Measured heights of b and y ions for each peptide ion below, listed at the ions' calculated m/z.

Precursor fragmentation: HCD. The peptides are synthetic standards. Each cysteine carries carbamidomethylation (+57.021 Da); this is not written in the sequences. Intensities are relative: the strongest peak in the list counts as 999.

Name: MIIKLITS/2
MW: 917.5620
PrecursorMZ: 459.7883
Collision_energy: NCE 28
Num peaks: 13
104.052 400 Imm-M
106.050 320 y1
207.098 400 y2
245.132 480 b2
358.216 100 b3
433.266 40 y4
486.311 80 b4
561.361 240 y5
599.395 220 b5
674.445 999 y6
712.479 220 b6
787.529 180 y7
813.527 60 b7

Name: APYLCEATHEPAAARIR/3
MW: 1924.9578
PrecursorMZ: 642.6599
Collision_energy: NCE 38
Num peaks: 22
169.097 739 b2
175.119 579 y1
288.203 80 y2
332.160 280 b3
377.738 460 y7++
442.259 80 y8++
445.245 70 b4
510.789 230 y9++
561.312 170 y10++
586.378 50 y5
596.831 410 y11++
605.275 30 b5
661.352 250 y12++
734.318 40 b6
741.368 829 y13++
754.468 999 y7
797.910 649 y14++
879.441 599 y15++
883.511 200 y8
927.968 70 y16++
1020.570 100 y9
1121.617 50 y10

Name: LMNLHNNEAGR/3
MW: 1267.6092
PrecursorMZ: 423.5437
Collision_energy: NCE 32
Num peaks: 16
175.119 160 y1
232.140 70 y2
245.132 80 b2
303.178 280 y3
359.175 50 b3
399.186 999 y7++
432.220 110 y4
455.728 180 y8++
512.750 260 y9++
519.245 10 b9++
546.263 280 y5
578.270 310 y10++
660.306 999 y6
797.365 629 y7
910.449 90 y8
1024.492 30 y9

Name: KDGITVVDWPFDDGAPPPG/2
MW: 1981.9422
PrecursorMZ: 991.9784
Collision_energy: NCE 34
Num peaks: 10
173.092 220 y2
244.129 20 b2
270.145 679 y3
367.198 999 y4
414.235 20 b4
515.282 10 b5
614.351 40 b6
713.419 50 b7
828.446 60 b8
1014.525 50 b9

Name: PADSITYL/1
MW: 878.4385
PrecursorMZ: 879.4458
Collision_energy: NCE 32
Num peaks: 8
169.097 160 b2
284.124 919 b3
295.165 60 y2
371.156 999 b4
396.213 20 y3
484.240 190 b5
585.288 170 b6
748.351 70 b7